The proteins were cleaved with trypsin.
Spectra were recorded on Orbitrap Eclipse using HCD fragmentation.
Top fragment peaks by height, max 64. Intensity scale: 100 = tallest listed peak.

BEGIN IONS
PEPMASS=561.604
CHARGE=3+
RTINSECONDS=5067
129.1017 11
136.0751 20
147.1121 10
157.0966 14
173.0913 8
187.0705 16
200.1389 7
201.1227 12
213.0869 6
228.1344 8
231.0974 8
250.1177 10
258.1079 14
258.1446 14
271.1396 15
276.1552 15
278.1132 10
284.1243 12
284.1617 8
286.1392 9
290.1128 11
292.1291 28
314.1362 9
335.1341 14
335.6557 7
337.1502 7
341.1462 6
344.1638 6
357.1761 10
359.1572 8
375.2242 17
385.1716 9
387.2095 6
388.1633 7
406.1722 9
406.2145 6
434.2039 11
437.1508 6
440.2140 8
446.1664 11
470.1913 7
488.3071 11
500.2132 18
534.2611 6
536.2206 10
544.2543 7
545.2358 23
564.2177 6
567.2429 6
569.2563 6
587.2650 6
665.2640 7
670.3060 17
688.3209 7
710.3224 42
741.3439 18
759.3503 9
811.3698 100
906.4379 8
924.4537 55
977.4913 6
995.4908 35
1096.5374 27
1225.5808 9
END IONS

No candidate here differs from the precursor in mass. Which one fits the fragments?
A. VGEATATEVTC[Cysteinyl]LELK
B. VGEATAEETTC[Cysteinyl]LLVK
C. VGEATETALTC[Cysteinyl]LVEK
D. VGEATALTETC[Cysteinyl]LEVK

C
The number of matched b and y ions is 7 for A, 5 for B, 16 for C and 9 for D.

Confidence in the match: 90%
Identified fragments: [(129.10, "a2"), (147.11, "y1"), (157.10, "b2"), (173.09, "internal-AT"), (187.07, "internal-GE"), (213.09, "internal-TE-H2O"), (231.10, "internal-TE"), (258.11, "internal-GEA"), (258.14, "a3"), (276.16, "y2"), (286.14, "b3"), (357.18, "b4"), (359.16, "internal-GEAT"), (375.22, "y3"), (437.15, "internal-LTC[Cysteinyl]"), (440.21, "b5-H2O"), (488.31, "y4"), (536.22, "internal-TC[Cysteinyl]LV"), (564.22, "internal-C[Cysteinyl]LVE"), (569.26, "b6-H2O"), (587.27, "b6"), (670.31, "b7-H2O"), (688.32, "b7"), (710.32, "y5"), (741.34, "b8-H2O"), (759.35, "b8"), (811.37, "y6"), (906.44, "y7-H2O"), (924.45, "y7"), (995.49, "y8"), (1096.54, "y9"), (1225.58, "y10")]